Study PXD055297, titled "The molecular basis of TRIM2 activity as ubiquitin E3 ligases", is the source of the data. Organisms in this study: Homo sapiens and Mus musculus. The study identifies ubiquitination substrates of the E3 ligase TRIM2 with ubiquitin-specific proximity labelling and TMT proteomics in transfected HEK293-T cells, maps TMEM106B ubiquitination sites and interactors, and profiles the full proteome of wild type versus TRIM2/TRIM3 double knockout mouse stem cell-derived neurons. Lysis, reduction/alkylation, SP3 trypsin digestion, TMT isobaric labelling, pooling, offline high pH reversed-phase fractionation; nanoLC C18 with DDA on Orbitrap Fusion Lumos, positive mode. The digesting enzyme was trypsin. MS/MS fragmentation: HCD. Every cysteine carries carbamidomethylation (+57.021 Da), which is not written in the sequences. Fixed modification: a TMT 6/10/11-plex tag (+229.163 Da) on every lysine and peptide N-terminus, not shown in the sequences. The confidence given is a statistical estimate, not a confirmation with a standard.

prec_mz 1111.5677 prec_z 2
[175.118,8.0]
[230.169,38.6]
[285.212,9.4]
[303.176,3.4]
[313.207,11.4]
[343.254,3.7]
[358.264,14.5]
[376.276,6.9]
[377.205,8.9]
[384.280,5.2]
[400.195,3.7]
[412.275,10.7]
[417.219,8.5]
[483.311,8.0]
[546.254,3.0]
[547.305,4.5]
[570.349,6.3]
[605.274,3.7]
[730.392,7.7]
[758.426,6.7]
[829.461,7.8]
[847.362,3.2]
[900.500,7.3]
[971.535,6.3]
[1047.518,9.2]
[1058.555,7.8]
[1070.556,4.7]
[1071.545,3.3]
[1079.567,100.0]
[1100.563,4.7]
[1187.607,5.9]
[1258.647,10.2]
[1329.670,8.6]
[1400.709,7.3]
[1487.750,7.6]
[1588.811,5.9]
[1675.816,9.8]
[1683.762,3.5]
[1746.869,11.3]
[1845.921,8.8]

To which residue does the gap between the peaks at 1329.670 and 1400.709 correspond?
A gap of 71.039 fits alanine (A), residue mass 71.037.

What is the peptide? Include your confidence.
M(+15.99)VASTSAAASLQEALENAGR
Confidence: 99%

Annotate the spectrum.
175.118	y1
303.176	y3
417.219	y4
546.254	y5
730.392	y7
1100.563	y10
1187.607	y11
1258.647	y12
1329.670	y13
1400.709	y14
1487.750	y15
1588.811	y16
1675.816	y17
1746.869	y18
1845.921	y19
377.205	b1
547.305	b3
400.195	y4-NH3
412.275	b2-CH4SO
483.311	b3-CH4SO
758.426	b6-CH4SO
829.461	b7-CH4SO
900.500	b8-CH4SO
971.535	b9-CH4SO
1079.567	parent-CH4SO 2+
230.169	cleaved tag

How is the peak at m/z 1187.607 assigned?
m/z 1187.607 is identified as y11, representing the last 11 residues (SLQEALENAGR), charge 1+.

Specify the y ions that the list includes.
y1, y3, y4, y5, y7, y10, y11, y12, y13, y14, y15, y16, y17, y18 and y19.

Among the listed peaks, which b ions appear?
b1 and b3.

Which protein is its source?
Nuclear pore complex protein Nup155 (Nup155, Q99P88, Mus musculus), residues 9 to 28.